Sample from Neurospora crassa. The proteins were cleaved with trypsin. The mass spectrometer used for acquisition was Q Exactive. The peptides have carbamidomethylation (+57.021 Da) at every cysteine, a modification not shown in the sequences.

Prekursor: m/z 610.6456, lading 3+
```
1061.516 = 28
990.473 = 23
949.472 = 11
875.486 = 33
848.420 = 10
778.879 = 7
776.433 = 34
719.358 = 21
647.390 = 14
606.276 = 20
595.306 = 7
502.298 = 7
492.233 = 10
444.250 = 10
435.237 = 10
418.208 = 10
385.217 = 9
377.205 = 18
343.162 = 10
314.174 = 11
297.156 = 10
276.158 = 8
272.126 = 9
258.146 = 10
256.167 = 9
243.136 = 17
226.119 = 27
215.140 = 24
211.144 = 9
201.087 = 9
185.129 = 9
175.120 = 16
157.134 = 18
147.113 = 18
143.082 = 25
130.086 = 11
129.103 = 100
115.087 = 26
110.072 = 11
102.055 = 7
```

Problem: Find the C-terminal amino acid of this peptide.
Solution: That is lysine (K).

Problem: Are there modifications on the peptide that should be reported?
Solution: Negative.

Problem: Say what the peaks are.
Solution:
129.103  y1-H2O
1061.516  y10
115.087  a2
143.082  b2
990.473  y9
719.358  y6
606.276  y5
147.113  y1
377.205  y3
130.086  y1-NH3
314.174  int. AIE
343.162  int. LND
492.233  y4
258.146  y2-H2O
385.217  b8^2+
272.126  int. EAA
256.167  b3
276.158  y2
595.306  y11^2+
778.879  y15-H2O^2+
102.055  E immonium

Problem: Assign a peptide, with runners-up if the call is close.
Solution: AAIEAANKADGVLNDTEK
Confidence: 0.99
Competing matches: none in contention

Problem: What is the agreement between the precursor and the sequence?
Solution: The error is -0.9 ppm, given a calculated m/z of 610.6462.

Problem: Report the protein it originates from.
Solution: Iron-sulfur cluster biogenesis chaperone, mitochondrial (hsp70-5, Q7RVX2), residues 569 to 586.

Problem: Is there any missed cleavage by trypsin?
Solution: Cleavage was missed after K8, for a total of 1.